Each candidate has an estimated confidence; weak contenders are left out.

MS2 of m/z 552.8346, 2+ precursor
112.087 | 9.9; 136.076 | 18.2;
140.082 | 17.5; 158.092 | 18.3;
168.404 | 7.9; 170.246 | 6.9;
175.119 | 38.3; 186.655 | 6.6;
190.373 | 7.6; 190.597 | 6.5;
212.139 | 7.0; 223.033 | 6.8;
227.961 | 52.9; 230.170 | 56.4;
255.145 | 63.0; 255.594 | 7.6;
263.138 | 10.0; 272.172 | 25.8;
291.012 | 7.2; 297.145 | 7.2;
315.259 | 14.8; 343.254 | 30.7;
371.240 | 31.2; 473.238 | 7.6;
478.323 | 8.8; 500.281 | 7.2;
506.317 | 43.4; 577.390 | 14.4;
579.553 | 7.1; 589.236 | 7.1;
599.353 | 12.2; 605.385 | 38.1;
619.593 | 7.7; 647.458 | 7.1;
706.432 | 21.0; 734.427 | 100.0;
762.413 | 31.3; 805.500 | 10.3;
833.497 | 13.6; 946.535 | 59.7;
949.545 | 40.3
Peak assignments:
112.087	R-NH3 immonium
136.076	Y immonium
158.092	y1-NH3+
175.119	y1+
230.170	cleaved tag
255.145	y2-NH3+
263.138	YV internal
272.172	y2+
315.259	a1+
343.254	b1+
371.240	y3+
478.323	a2+
500.281	y4+
506.317	b2+
577.390	a3+
599.353	y5+
605.385	b3+
706.432	a4+
734.427	b4+
762.413	y6+
805.500	a5+
833.497	b5+
Proposed peptide: (+229.16)-LYVEVPR (99%)
Modifications: a TMT 6/10/11-plex tag on the N-terminus
Chemical formula: C49[13C]4H86N11[15N]O13
Precursor mass error: +0.4 ppm
Share of listed intensity explained: 69%
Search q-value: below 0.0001
Organism: Drosophila melanogaster
Residues whose order the peaks leave open: none

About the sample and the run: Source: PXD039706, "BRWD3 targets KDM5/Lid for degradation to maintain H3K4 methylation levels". Species: Drosophila melanogaster. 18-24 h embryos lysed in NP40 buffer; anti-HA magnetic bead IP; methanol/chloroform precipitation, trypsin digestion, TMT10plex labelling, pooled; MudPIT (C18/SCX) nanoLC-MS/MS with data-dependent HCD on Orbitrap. Digested with trypsin. The spectra come from Orbitrap Fusion, and fragmentation was by HCD.